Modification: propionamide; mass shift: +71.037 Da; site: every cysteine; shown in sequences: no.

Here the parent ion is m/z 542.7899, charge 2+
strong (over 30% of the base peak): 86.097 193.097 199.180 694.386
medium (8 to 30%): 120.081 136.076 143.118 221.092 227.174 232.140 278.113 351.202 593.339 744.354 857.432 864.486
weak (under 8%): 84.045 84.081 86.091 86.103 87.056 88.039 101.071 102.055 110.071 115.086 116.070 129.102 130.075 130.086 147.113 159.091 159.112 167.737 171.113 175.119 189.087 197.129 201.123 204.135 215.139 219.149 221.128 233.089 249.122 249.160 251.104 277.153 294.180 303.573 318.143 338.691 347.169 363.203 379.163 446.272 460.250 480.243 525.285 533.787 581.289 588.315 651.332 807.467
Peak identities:
175.119  y(1)
232.140  y(2)
446.272  y(4)
593.339  y(5)
694.386  y(6)
807.467  y(7)
864.486  y(8)
221.092  b(2)
278.113  b(3)
338.691  y(6)-H2O^2+
193.097  a(2)
533.787  precursor-H2O^2+
143.118  int(GI-CO)
171.113  int(GI)
197.129  int(IT-H2O)
215.139  int(IT)
221.128  int(TF-CO)
249.122  int(TF)
86.097  Imm-L/I
120.081  Imm-F
136.076  Imm-Y
Putative IDs:
1. GYGITFTLGR: probable, 90%
Modifications: none; Calculated monoisotopic mass: 1083.5713 Da; Bond coverage: 7 of 9; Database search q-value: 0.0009; Organism: Bos taurus; Observed mass: 1083.565 Da; Order taken from the database: G1-Y2, T7-L8
Further peaks fit a co-eluting peptide: LLIYTEFGK, charge 2, m/z 542.31; its peaks: y(1) 147.113, y(2) 204.135, b(2) 227.174, y(3) 351.202, y(4) 480.243, y(5) 581.289, y(6) 744.354, y(7) 857.432

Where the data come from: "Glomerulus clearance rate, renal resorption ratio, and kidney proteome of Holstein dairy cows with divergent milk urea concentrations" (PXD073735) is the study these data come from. The material is from Bos taurus. Recorded for this sample: strain: German Holstein; material: kidney cortex and medulla; medium: total mixed ration, 15% crude protein. Enzyme: trypsin. The instrument used was Q Exactive HF.